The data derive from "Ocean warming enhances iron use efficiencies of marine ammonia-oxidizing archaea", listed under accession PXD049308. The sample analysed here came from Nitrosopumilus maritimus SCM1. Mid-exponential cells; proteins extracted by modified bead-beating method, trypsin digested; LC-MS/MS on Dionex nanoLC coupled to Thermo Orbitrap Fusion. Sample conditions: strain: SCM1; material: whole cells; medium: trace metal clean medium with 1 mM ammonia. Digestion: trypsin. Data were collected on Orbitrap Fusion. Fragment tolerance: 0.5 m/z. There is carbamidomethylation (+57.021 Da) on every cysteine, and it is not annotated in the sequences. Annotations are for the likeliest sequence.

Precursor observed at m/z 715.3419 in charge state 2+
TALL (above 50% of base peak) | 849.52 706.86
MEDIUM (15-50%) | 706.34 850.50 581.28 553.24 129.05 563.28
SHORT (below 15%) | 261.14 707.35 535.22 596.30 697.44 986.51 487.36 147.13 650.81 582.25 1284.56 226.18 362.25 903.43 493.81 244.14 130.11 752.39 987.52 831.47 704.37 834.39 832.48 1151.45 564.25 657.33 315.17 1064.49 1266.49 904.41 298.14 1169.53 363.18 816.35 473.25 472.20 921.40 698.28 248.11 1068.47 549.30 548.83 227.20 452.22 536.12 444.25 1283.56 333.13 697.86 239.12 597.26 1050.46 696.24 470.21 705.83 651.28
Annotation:
y8: 849.52
prec-H2O²⁺: 706.34
y8 iso1: 850.50
b5: 581.28
a5: 553.24
y1-H2O: 129.05
b5-H2O: 563.28
y2: 261.14
y5: 596.30
y9: 986.51
y1: 147.13
y12²⁺: 650.81
b5 iso1: 582.25
y3: 362.25
b9-H2O: 903.43
y9²⁺: 493.81
y2-NH3: 244.14
y7: 752.39
y9 iso1: 987.52
y8-H2O: 831.47
b8: 834.39
b11-H2O: 1151.45
b12-NH3: 1266.49
b3-H2O: 298.14
b11: 1169.53
b8-H2O: 816.35
b9: 921.40
b10: 1068.47
y10-H2O²⁺: 548.83
b4: 444.25
b12: 1283.56
y5 iso1: 597.26
b10-H2O: 1050.46
Call: EGEQHPGVSFTNK
ID confidence: very high
Lower-ranked matches: none
Chemical formula: C61H92N18O22
Calculated mass: 1428.6634 Da
Bond coverage: 9 of 12
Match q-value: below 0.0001